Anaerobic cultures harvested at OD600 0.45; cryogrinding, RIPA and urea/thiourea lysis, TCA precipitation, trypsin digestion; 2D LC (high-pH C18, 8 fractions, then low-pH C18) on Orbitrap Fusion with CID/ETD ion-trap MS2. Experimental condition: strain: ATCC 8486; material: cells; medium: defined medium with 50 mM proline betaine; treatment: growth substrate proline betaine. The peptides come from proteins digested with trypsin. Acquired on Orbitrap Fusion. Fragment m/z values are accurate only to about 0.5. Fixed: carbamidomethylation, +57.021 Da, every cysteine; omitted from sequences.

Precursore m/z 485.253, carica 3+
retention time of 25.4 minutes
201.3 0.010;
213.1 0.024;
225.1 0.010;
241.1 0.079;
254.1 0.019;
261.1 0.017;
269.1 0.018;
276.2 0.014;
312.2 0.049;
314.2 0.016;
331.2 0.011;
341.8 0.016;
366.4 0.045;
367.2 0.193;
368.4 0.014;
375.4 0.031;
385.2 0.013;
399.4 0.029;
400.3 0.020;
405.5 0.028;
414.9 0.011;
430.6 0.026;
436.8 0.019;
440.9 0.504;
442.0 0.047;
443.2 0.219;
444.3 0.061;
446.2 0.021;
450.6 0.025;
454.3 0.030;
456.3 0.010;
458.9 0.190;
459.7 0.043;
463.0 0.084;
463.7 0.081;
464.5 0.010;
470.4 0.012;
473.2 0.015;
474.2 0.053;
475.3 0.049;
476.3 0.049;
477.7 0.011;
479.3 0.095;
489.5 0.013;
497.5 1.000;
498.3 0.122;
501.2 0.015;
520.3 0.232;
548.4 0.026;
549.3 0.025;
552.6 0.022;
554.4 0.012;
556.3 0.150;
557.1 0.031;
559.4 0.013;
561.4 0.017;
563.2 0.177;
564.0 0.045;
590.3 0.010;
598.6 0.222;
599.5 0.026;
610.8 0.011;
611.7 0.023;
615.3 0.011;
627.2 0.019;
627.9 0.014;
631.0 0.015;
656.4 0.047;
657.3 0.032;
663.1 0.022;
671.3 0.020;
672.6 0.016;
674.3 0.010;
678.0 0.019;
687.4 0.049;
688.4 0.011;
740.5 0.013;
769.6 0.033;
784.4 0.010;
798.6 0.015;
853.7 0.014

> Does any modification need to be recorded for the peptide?
None to report.

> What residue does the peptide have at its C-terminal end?
Lysine (K).

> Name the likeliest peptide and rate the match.
EEAMLMTKPYLK [99%]

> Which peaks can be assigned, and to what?
- b2-H2O, 241.1
- b3-H2O, 312.2
- y6(2+), 375.4
- y7(2+), 440.9
- b4-H2O, 443.2
- b4-H2O isotope, 444.3
- b8-H2O(2+), 458.9
- p-H2O(3+), 479.3
- y8(2+), 497.5
- y4, 520.3
- b5-H2O, 556.3
- y9(2+), 563.2
- y10(2+), 598.6
- y11(2+), 663.1

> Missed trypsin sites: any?
There are none.